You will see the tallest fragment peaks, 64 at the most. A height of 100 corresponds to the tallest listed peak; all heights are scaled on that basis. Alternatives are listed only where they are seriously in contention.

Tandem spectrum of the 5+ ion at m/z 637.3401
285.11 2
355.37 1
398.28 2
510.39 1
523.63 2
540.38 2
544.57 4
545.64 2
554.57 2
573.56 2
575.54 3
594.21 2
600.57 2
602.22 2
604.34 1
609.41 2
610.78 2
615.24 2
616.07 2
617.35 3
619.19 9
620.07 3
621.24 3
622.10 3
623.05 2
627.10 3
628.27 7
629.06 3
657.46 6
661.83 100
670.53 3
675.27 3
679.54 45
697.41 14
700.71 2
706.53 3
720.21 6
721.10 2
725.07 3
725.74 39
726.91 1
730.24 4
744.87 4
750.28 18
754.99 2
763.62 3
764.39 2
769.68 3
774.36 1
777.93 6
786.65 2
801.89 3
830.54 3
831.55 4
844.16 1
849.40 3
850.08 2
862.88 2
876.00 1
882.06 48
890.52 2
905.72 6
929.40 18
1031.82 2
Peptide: GQVLAAPGSITPHTEFK[+8.0142]AEVYVLSK[+8.0142]DEGGR[+10.0083] - more likely than not
Labelled peaks:
285.11 2 b3
355.37 1 ?
398.28 2 ?
510.39 1 ?
523.63 2 ?
540.38 2 ?
544.57 4 ?
545.64 2 ?
554.57 2 ?
573.56 2 ?
575.54 3 ?
594.21 2 ?
600.57 2 ?
602.22 2 ?
604.34 1 ?
609.41 2 ?
610.78 2 ?
615.24 2 ?
616.07 2 ?
617.35 3 ?
619.19 9 b7-H2O
620.07 3 b7-H2O iso1
621.24 3 ?
622.10 3 ?
623.05 2 ?
627.10 3 ?
628.27 7 ?
629.06 3 ?
657.46 6 ?
661.83 100 ?
670.53 3 ?
675.27 3 ?
679.54 45 y6
697.41 14 ?
700.71 2 ?
706.53 3 ?
720.21 6 ?
721.10 2 ?
725.07 3 ?
725.74 39 ?
726.91 1 ?
730.24 4 ?
744.87 4 ?
750.28 18 ?
754.99 2 ?
763.62 3 ?
764.39 2 ?
769.68 3 ?
774.36 1 ?
777.93 6 ?
786.65 2 ?
801.89 3 ?
830.54 3 ?
831.55 4 ?
844.16 1 ?
849.40 3 ?
850.08 2 ?
862.88 2 ?
876.00 1 ?
882.06 48 y24 3+
890.52 2 ?
905.72 6 ?
929.40 18 y26 3+
1031.82 2 ?

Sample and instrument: The sample was obtained from Staphylococcus aureus subsp. aureus str. Newman. Cleaved with trypsin. Note that fragmentation was by CID. Fragment masses are of low resolution, good to about 0.5 m/z.